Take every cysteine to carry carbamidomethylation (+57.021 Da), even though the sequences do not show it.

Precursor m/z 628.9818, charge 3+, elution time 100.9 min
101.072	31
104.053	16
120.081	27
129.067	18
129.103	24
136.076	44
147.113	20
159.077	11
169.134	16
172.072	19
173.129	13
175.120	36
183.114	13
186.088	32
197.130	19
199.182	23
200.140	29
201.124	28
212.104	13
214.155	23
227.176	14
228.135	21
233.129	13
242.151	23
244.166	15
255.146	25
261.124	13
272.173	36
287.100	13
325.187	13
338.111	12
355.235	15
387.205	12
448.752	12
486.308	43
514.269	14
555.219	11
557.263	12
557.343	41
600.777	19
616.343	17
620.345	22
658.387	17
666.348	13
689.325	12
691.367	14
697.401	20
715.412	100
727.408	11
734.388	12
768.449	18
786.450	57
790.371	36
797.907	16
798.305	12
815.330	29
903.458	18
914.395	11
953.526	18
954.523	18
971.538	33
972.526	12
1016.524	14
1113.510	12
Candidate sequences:
1. NGN[Deamidated]GGPGPYVGQAGTATLPR: moderate
2. N[Deamidated]GNGGPGPYVGQAGTATLPR: very weak
Same sequence; the site is what is uncertain.
From protein: Catenin delta-1 (CTNND1, O60716) | Observed mass: 1883.924 Da
Peak assignments (first sequence): y1 at 175.120; y2 at 272.173; y4 at 486.308; y5 at 557.343; y6 at 658.387; y7 at 715.412; y8 at 786.450; y10 at 971.538; b2 at 172.072; b3 at 287.100; b7 at 555.219; b9 at 815.330; b10 at 914.395; y2-NH3 at 255.146; y7-H2O at 697.401; y8-H2O at 768.449; y9-H2O^2 at 448.752; y10-H2O at 953.526; y15-NH3^2 at 734.388; b9-NH3 at 798.305; AG internal at 129.067; GT internal at 159.077; GQ internal at 186.088; GGP internal at 212.104; PY-CO internal at 233.129; PY internal at 261.124; PGPYV internal at 514.269; immonium Q at 101.072; immonium Y at 136.076; y10-H2O+i at 954.523

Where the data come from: organism=Homo sapiens. Recorded for this sample: material: colorectal tissue, microdissected cells (FFPE); clinical group: adenoma. Proteins were subjected to digestion with trypsin. The technique used to fragment the peptides was HCD.